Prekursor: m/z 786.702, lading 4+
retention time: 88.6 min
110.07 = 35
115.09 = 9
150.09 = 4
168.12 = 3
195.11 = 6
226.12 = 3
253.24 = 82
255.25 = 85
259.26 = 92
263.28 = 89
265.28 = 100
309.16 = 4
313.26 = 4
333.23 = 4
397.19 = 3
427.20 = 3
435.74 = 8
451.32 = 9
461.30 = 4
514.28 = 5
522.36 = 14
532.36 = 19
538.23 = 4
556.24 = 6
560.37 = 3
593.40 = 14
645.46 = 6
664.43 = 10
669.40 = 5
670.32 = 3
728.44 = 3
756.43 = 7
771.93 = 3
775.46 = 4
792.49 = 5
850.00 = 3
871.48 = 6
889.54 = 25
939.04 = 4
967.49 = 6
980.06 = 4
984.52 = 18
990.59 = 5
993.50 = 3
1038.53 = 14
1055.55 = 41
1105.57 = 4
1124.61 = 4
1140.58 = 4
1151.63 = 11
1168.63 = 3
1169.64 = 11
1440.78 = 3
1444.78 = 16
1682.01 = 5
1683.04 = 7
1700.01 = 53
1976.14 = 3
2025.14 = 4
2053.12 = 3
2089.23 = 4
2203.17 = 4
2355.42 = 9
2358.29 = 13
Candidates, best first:
- [+304.2071]-INHSNNAIVK[+304.2071]PPEMTPQAAAK[+304.2071]	99%
Share of listed intensity explained: 36% | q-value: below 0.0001 | From protein: Splicing regulatory glutamine/lysine-rich protein 1 (Srek1, G3H4M8) | Organism: Cricetulus griseus | Order not fixed by the main ion series: I1-N2, P11-M14
Assignments: immonium H 110.07, b5(2+) 435.74, y1 451.32, y2 522.36, internal-PPEMT 556.24, y3 593.40, internal-IVK[+304.2071] 645.46, y4 664.43, b3 669.40, a4 728.44, b4 756.43, y5-NH3 775.46, y5 792.49, y19(3+) 871.48, y6 889.54, y12(2+) 939.04, b6-NH3 967.49, y13-NH3(2+) 980.06, b6 984.52, y7 990.59, b7-NH3 1038.53, b7 1055.55, b8-NH3 1151.63, b8 1168.63, y11 1444.78, b10-H2O 1682.01, b10 1700.01, y13 1976.14, y14 2089.23

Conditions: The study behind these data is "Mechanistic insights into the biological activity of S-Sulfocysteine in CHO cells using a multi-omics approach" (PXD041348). Organism: Cricetulus griseus. Sample details: run type: fraction series; strain: CHO-K1 GS; material: cells; extract: tryptic peptides, high pH reversed-phase fraction; fraction: fraction 4. Peptides were produced with trypsin as the protease. Instrument used: timsTOF Pro.